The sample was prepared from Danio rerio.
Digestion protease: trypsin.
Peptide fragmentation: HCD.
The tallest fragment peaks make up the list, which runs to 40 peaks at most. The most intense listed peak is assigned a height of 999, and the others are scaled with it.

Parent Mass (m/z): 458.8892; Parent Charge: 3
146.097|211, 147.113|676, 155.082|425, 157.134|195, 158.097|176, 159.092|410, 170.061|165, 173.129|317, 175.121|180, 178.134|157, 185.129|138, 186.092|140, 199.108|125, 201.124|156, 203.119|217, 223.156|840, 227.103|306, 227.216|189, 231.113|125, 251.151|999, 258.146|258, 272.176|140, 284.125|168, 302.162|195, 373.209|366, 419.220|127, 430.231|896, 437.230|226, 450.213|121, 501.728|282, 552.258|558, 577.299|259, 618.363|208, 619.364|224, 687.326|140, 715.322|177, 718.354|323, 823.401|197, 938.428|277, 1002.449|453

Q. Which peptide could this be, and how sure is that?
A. HLWDYT(-h2o)FGPEK (confidence 0.90)

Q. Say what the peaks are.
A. 147.113 y1, 373.209 y3, 430.231 y4, 577.299 y5, 823.401 y7, 938.428 y8, 251.151 b2, 437.230 b3, 552.258 b4, 715.322 b5, 1002.449 b8, 501.728 b8^2+, 258.146 y2-18, 419.220 b3-18, 223.156 a2, 687.326 a5, 155.082 GP internal, 199.108 PE-28 internal, 203.119 T(-h2o)F-28 internal, 227.103 PE internal, 231.113 T(-h2o)F internal, 284.125 GPE internal, 159.092 immonium W

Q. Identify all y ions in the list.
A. y1, y3, y4, y5, y7 and y8.

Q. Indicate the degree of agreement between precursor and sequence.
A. With a calculated m/z of 458.8874, the error comes to +3.9 ppm.

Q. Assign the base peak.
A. The peak at m/z 251.151 is the ion b2, which here means the first 2 residues (HL), charge 1+.

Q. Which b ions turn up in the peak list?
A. b2, b3, b4, b5 and b8.